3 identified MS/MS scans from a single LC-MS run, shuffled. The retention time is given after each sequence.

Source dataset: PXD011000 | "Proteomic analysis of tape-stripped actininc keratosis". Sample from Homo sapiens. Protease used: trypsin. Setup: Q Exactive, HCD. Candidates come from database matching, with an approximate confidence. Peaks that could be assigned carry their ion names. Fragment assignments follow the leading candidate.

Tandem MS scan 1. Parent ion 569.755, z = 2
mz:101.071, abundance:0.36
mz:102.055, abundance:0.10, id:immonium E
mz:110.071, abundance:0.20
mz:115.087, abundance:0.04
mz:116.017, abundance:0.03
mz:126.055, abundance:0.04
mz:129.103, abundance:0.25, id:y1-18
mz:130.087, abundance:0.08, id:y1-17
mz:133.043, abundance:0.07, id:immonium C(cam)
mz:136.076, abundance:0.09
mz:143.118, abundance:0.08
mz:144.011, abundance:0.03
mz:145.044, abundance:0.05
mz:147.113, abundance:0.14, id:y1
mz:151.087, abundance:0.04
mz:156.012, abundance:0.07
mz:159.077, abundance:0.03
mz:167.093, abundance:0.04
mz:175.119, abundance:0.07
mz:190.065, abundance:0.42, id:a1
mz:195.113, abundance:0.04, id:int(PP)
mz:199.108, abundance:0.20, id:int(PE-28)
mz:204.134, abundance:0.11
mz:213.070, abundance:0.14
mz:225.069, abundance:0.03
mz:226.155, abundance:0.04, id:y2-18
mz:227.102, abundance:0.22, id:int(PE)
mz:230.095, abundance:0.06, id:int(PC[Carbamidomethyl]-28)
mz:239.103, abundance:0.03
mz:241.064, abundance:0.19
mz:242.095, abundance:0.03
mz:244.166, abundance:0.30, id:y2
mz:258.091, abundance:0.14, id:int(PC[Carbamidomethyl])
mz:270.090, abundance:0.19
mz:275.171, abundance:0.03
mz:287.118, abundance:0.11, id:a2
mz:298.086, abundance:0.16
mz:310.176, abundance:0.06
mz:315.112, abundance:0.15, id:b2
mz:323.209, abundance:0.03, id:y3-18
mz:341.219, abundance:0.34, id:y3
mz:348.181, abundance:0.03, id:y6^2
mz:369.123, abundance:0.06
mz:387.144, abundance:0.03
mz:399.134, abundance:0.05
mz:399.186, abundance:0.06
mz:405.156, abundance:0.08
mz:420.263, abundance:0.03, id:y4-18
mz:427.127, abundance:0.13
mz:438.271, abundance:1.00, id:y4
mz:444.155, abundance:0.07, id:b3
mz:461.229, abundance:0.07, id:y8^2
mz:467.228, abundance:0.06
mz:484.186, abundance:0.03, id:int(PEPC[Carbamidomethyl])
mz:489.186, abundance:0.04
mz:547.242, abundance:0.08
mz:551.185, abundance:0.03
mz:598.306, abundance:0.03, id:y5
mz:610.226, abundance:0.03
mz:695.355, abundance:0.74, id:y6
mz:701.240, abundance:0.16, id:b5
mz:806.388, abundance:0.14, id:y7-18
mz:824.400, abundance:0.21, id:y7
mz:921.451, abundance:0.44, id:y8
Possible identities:
- [Carbamidomethyl]-C[Carbamidomethyl]PEPC[Carbamidomethyl]PPPK [0.90]
Elution time: 44.7 minutes

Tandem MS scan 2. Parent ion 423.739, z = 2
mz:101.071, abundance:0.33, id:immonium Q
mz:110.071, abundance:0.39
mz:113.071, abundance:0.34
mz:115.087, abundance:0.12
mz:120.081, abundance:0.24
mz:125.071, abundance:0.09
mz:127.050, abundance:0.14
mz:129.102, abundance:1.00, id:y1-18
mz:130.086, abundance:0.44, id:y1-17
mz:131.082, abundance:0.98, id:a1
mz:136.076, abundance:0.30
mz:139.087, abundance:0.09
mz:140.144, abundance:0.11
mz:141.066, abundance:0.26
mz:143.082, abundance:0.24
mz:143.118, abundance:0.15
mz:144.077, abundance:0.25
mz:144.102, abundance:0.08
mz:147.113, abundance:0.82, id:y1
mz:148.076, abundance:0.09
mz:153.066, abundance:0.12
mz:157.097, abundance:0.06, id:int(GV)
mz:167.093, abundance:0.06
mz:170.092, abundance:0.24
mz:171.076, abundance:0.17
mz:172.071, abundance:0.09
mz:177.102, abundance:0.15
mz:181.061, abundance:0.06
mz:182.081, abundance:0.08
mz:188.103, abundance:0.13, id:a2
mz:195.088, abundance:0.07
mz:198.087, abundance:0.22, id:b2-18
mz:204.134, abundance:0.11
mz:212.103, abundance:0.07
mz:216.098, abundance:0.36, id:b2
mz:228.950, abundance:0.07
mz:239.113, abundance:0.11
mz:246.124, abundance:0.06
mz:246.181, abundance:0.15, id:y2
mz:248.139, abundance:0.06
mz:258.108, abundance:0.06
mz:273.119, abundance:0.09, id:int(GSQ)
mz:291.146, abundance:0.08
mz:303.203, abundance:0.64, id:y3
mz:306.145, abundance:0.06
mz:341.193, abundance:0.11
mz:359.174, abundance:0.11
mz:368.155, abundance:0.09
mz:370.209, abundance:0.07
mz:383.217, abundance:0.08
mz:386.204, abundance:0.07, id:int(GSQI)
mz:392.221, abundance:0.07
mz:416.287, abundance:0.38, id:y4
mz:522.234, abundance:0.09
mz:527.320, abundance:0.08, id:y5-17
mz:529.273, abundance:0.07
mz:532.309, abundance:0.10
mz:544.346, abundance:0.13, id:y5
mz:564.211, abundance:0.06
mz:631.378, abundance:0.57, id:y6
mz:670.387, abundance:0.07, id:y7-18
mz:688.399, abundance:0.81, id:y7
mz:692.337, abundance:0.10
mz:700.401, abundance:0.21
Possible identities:
- [Carbamidomethyl]-TGSQIGVK [0.85]
Elution time: 39.7 minutes

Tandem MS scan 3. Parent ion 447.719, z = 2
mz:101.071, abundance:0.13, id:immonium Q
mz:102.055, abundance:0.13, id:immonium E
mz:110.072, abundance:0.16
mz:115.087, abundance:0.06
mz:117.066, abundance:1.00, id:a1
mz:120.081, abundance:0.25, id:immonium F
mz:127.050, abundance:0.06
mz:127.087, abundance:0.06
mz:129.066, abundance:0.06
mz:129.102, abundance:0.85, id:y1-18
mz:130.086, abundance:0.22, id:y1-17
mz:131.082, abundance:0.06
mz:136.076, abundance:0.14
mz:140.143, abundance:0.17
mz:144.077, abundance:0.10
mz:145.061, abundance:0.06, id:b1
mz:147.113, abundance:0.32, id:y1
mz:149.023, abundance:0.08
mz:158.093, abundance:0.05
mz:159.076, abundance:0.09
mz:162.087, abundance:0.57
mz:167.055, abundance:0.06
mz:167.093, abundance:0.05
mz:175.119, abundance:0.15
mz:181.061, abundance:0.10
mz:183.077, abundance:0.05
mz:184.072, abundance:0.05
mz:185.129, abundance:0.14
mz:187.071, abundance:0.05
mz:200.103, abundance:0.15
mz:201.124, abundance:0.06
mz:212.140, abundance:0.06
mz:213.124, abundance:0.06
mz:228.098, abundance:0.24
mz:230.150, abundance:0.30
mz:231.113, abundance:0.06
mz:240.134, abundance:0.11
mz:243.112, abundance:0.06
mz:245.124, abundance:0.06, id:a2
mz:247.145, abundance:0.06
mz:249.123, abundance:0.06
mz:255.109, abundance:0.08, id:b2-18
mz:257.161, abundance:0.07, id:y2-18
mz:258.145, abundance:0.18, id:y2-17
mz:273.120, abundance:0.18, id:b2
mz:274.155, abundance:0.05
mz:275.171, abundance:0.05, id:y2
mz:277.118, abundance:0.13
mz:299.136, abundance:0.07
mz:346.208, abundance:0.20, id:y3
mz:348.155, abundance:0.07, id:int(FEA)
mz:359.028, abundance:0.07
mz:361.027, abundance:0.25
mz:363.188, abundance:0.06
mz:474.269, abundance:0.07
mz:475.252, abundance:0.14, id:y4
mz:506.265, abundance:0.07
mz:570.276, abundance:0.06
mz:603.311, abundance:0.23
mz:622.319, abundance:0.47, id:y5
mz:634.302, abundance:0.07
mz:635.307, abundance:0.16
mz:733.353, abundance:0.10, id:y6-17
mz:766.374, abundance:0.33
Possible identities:
- [Carbamidomethyl]-SQFEAQK [0.90]
Elution time: 33.5 minutes